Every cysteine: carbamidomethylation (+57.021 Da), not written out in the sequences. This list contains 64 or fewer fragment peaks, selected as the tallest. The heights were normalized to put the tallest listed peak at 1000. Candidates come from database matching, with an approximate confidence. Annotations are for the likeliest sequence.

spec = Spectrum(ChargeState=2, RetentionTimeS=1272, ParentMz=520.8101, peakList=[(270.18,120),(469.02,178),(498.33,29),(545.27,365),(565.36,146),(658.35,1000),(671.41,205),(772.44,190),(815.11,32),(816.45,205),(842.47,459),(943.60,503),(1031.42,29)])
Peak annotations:
y5	545.27
y6 +L	658.35
y8 +AI	842.47
b3 +VVA	270.18
Candidate: VVAILEGSPR (90%)
PTMs: none
Formula: C46H81N13O14
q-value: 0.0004
Observed mass: 1039.606 Da
Order not fixed by the main ion series: E6-R10

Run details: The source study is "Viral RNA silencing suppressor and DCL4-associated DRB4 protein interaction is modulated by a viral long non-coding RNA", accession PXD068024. The analysed material came from Nicotiana benthamiana. The sample: material: leaf; treatment: TurboID-EYFP-p14 (bait); extract: streptavidin enrichment of biotinylated proteins; dose: 200 µM biotin; time: 40 h post-infiltration plus 6 h biotin; method: timsTOF Pro 2, DDA. Protease used: trypsin.